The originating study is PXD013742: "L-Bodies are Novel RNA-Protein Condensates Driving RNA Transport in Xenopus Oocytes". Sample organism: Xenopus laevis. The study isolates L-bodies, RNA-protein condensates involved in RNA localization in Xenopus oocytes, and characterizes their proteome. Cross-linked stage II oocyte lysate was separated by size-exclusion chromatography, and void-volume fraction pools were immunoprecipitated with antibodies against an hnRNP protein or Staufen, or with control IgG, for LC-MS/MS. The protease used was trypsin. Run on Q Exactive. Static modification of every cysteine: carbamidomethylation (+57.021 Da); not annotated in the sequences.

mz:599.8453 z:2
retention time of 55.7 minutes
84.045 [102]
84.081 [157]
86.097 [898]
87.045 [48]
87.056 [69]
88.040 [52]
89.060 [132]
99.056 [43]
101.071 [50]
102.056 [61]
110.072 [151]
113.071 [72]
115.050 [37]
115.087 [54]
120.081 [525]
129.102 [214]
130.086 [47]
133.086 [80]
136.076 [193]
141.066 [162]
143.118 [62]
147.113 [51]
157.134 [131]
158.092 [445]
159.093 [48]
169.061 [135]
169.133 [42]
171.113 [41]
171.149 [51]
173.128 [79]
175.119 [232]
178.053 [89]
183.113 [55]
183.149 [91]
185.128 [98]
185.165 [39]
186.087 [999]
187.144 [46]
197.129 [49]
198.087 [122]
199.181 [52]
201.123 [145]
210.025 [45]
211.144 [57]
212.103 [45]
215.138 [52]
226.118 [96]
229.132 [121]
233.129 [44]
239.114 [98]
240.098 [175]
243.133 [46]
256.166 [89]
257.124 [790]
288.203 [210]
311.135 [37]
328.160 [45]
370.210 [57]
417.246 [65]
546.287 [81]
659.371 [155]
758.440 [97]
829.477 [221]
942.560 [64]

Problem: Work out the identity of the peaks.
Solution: 84.045 = E-H2O immonium, 86.097 = L/I immonium, 87.056 = a1, 102.056 = E immonium, 143.118 = int. AV-CO, 157.134 = int. AI-CO, 158.092 = a2, 169.061 = b2-NH3, 171.113 = int. AV, 175.119 = y1, 185.128 = int. AI, 186.087 = b2, 215.138 = int. LE-CO, 229.132 = a3, 239.114 = b3-H2O, 240.098 = b3-NH3, 243.133 = int. LE, 256.166 = int. AAI, 257.124 = b3, 288.203 = y2, 370.210 = b4, 417.246 = y3, 546.287 = y4, 659.371 = y5, 758.440 = y6, 829.477 = y7, 942.560 = y8

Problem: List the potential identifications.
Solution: NAAIAVLEELR (prob. 0.99)

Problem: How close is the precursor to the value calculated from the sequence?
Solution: The theoretical m/z is 599.8431, which gives an error of +3.6 ppm.

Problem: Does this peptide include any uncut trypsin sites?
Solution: No.

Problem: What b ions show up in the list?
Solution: b2, b3 and b4.

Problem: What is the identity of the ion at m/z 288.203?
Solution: m/z 288.203 is labelled y2, which refers to the last 2 residues (LR), charge 1+.